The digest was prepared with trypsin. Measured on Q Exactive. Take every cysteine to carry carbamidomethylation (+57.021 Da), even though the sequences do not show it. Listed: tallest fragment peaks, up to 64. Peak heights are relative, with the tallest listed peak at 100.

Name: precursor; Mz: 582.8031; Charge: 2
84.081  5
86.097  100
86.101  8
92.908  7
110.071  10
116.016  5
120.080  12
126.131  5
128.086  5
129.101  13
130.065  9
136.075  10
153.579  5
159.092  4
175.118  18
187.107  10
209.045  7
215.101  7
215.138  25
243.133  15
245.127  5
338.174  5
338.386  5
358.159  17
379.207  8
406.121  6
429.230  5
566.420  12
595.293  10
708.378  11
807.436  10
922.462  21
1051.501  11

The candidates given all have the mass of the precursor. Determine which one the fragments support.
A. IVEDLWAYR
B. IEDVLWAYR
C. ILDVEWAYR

B, IEDVLWAYR.

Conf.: 0.99
Peaks accounted for:
86.097 imm(L/I)
215.138 a2
922.462 y7
175.118 y1
358.159 b3
243.133 b2
708.378 y5
1051.501 y8
595.293 y4
187.107 DV-CO internal
807.436 y6
136.075 imm(Y)
215.101 DV internal
338.174 y2
159.092 imm(W)